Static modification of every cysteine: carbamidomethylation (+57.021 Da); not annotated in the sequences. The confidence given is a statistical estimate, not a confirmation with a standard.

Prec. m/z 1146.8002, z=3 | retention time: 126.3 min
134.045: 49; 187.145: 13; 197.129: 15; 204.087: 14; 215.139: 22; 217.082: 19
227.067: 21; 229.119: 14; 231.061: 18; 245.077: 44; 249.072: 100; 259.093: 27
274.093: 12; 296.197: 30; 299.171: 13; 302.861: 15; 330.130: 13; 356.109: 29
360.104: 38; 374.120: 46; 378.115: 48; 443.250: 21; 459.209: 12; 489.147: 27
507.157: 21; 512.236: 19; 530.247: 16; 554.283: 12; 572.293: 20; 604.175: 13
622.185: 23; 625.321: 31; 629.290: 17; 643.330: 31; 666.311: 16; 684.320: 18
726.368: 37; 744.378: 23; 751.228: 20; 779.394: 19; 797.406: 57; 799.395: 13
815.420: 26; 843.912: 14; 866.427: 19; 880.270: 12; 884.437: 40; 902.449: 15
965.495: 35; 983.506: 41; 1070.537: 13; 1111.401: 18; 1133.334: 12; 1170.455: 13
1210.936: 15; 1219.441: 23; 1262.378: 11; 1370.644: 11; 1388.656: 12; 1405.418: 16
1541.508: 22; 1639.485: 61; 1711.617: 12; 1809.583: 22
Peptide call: LTVEEATASVSEGGGLQGISM[Oxidation]KDS[Phospho]DEEDEEDD
Reliability: highly likely
Modified residues: oxidation on M21 and phosphorylation on S24; Chemical formula: C133H213N34O68PS; Monoisotopic mass: 3437.3713 Da; Precursor mass error: +2.2 ppm; Share of listed intensity explained: 84%; From protein: Calcium-dependent secretion activator 1 (CADPS, Q9ULU8); Residues: 1322-1353; Taxon: Homo sapiens; Precursor neutral mass: 3437.379 Da; Residues the ladder does not order: L1-T2, V3-E4, S11-E12, L16-Q17, G18-I19, S20-M21, K22-D25
Peak annotations: y2+ at 249.07, y13+ at 1639.49, b8-H2O+ at 797.41, y1+ at 134.05, y3+ at 378.12, internal-DEE at 374.12, internal-DE at 245.08, b10-H2O+ at 983.51, b9-H2O+ at 884.44, y3-H2O+ at 360.10, b7-H2O+ at 726.37, b6-H2O+ at 625.32, b6+ at 643.33, b3-H2O+ at 296.20, internal-DEE-H2O at 356.11, y4-H2O+ at 489.15, internal-EE at 259.09, b8+ at 815.42, y5+ at 622.19, b7+ at 744.38, y22++ at 1219.44, y15+ at 1809.58, y13-H3PO4+ at 1541.51, b2+ at 215.14, y4+ at 507.16, b4+ at 443.25, internal-DE-H2O at 227.07, b5+ at 572.29, y6+ at 751.23, internal-SE at 217.08, y2-H2O+ at 231.06, y20++ at 1111.40, y11+ at 1405.42, y22-NH3++ at 1210.94, b9+ at 902.45, b2-H2O+ at 197.13, internal-VE at 229.12, y22-H3PO4++ at 1170.46, y5-H2O+ at 604.18, internal-GLQ at 299.17, b11-H2O+ at 1070.54, internal-EEA at 330.13, a2+ at 187.15, b5-H2O+ at 554.28, b15+ at 1388.66, internal-TVEE at 459.21, y15-H3PO4+ at 1711.62, y7+ at 880.27, b15-H2O+ at 1370.64

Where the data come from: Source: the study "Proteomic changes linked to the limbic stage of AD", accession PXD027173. Sample: Homo sapiens. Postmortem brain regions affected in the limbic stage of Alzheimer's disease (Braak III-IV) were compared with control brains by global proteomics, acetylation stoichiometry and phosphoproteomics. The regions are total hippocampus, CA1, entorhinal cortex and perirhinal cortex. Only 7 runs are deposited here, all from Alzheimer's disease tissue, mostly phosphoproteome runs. Conditions of this sample: material: brain tissue, entorhinal cortex; clinical group: Alzheimer's disease (Braak stage III-IV); extract: Fe(III)-IMAC phosphopeptide enrichment. The enzyme used for digestion was trypsin. Instrument and fragmentation method: Q Exactive HF, HCD.